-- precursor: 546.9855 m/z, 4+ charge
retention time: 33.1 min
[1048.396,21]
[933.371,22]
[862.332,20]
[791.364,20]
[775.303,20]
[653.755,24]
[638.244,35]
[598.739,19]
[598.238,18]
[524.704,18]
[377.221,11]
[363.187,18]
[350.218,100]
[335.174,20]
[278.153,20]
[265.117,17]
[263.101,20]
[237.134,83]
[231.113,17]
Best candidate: VHIPNDDAQFDASHC[Carbamidomethyl]DSEK 99%
Mods: carbamidomethylation on C15
Formula: C90H133N27O35S
Monoisotopic mass: 2183.9178 Da
Precursor error: -2.2 ppm
Cleavages seen: 10 of 18
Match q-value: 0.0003
Protein: Histone-binding protein RBBP7 (RBBP7, Q3SWX8)
Protein positions: 83-101
Precursor neutral mass: 2183.913 Da
Residues the ladder does not order: V1-H2, P4-D7, A8-Q9, C15-D16, S17-K19
Marked peaks:
[1048.396,21] "y9"
[933.371,22] "y8"
[862.332,20] "y7"
[791.364,20] "b7"
[775.303,20] "y6"
[653.755,24] "y11-NH3 2+"
[638.244,35] "y5"
[598.739,19] "y10 2+ 13C"
[598.238,18] "y10 2+"
[524.704,18] "y9 2+"
[377.221,11] "n/a"
[363.187,18] "y3"
[350.218,100] "b3"
[335.174,20] "n/a"
[278.153,20] "n/a"
[265.117,17] "n/a"
[263.101,20] "internal FD"
[237.134,83] "b2"
[231.113,17] "n/a"

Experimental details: The origin of the sample is Bos taurus. Digestion was done with trypsin. The peptides were measured on Q Exactive.